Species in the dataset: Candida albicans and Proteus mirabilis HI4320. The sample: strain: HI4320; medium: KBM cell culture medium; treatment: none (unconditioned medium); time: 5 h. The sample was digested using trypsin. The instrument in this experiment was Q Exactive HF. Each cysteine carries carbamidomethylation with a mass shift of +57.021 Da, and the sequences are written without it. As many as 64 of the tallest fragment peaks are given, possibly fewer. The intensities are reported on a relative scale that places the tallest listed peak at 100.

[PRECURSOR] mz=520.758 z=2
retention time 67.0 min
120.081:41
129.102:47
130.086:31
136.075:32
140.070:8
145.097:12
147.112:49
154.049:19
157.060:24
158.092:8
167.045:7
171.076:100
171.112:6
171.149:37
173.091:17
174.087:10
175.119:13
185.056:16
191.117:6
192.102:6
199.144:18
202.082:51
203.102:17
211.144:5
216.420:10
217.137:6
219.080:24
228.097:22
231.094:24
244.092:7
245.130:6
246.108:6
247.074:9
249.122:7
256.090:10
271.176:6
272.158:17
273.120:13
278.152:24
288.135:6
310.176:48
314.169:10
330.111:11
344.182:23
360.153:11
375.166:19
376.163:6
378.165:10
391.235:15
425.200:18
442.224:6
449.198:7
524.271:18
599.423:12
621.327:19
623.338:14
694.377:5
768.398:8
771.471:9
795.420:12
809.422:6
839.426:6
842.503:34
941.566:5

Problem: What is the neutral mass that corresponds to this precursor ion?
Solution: Applying (m/z − 1.00728) × 2 yields 1039.501 Da.

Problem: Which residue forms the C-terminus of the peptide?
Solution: Residue: lysine (K).

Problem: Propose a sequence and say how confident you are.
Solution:
- SNAFTELMK 0.99

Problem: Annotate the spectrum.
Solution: {"202.082": "b2", "147.112": "y1", "129.102": "y1-H2O", "120.081": "imm F", "130.086": "y1-NH3", "278.152": "y2", "344.182": "internal TEL", "621.327": "y5", "185.056": "b2-NH3", "391.235": "y3", "273.120": "b3", "360.153": "internal FTE-H2O", "378.165": "internal FTE", "174.087": "a2", "256.090": "b3-NH3", "768.398": "y6", "839.426": "y7"}

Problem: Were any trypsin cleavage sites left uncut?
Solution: Zero.